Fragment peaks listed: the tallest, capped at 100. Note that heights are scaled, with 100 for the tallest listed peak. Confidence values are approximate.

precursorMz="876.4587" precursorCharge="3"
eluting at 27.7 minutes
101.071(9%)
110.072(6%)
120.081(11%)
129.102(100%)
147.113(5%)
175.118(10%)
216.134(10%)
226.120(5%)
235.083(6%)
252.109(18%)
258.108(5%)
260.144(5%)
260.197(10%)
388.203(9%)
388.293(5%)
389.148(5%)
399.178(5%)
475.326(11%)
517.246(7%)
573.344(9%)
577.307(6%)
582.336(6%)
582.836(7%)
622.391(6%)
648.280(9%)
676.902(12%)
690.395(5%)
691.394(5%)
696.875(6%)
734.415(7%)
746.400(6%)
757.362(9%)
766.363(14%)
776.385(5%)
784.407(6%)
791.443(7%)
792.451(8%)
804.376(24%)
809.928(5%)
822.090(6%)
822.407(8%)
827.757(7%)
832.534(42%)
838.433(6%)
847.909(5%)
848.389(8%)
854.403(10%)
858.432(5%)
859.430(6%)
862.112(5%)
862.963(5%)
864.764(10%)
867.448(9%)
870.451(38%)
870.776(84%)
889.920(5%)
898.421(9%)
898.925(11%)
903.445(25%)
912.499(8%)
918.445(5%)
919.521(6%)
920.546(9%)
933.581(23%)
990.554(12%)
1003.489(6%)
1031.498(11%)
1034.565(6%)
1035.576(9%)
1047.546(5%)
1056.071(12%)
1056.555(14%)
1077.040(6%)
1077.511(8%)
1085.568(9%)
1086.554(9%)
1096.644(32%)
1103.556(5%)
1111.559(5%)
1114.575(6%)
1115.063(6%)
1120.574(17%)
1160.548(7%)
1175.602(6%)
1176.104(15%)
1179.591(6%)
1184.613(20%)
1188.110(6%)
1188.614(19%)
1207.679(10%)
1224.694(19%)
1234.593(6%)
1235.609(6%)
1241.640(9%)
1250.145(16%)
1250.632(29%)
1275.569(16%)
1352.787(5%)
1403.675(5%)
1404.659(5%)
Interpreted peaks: 101.071 -> immonium Q; 120.081 -> immonium F; 129.102 -> y1-H2O; 147.113 -> y1; 216.134 -> internal-SK; 258.108 -> internal-QE; 260.144 -> b2; 260.197 -> y2; 388.203 -> b3; 388.293 -> y3; 389.148 -> internal-MQE; 475.326 -> y4; 517.246 -> b4; 573.344 -> internal-PLFSK; 622.391 -> y5; 648.280 -> b5; 676.902 -> y11²⁺; 734.415 -> y12²⁺; 757.362 -> b13-H2O²⁺; 766.363 -> b13²⁺; 776.385 -> a7; 804.376 -> b7; 832.534 -> y7; 847.909 -> b14²⁺; 862.963 -> y14²⁺; 870.451 -> prec-H2O³⁺; 870.776 -> prec-NH3³⁺; 889.920 -> b15-NH3²⁺; 898.421 -> b15²⁺; 898.925 -> b15²⁺ isotope; 903.445 -> b8; 912.499 -> y15²⁺; 933.581 -> y8; 990.554 -> y17²⁺; 1003.489 -> b17²⁺; 1031.498 -> b9; 1047.546 -> y18-NH3²⁺; 1056.071 -> y18²⁺; 1077.040 -> b18²⁺; 1096.644 -> y9; 1120.574 -> y19²⁺; 1160.548 -> b10; 1175.602 -> b20-H2O²⁺; 1176.104 -> y20-NH3²⁺; 1184.613 -> y20²⁺; 1207.679 -> y10-NH3; 1224.694 -> y10; 1241.640 -> y21-NH3²⁺; 1250.145 -> y21²⁺; 1275.569 -> b11; 1352.787 -> y11; 1403.675 -> b12
Rank 1: KMQEMGVVQEDKQYTPLFSKLK
Confidence in the match: 0.99
Runners-up: none close
Modifications: none; Elemental formula: C117H191N29O35S2; Cleavages seen: 19 of 21; Order not fixed by the main ion series: G6-V7, P16-L17
Apparently also in the isolation window: NHFYRFPGVDNDKDKTLSAMLR, 3+, precursor 875.44. Ions: 175.118 -> y1; 252.109 -> b2; 399.178 -> b3; 690.395 -> y6; 791.443 -> y7; 1034.565 -> y9

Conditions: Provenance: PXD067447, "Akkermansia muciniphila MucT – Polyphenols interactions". Organism(s): Akkermansia muciniphila ATCC BAA-835. Conditions of this sample: strain: MucT (ATCC BAA-835); material: cells; medium: basal medium; treatment: vehicle control; time: 21 h. Digestion protease: trypsin. The spectra come from Orbitrap Exploris 480, and fragmentation was by HCD.